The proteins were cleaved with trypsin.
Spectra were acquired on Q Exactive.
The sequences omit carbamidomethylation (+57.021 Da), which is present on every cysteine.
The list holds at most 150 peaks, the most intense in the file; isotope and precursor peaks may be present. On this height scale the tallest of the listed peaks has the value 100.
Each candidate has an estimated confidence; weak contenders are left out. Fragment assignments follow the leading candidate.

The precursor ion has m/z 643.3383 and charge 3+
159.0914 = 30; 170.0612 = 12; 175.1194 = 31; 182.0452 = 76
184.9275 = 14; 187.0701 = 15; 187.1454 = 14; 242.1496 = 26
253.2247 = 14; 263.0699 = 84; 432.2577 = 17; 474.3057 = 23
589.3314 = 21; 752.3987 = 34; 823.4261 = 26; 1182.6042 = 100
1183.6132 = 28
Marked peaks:
175.1194 y1+
242.1496 internal AGI
263.0699 b2+
474.3057 y4+
589.3314 y5+
752.3987 y6+
823.4261 y7+
1182.6042 y10+
1183.6132 y10+ isotope
Possible peptides:
* DM(ox)AGILKPYVAYDLVSR at M+1	0.90
Molecular formula: C87H139N21O26S; Theoretical neutral mass: 1925.9921 Da; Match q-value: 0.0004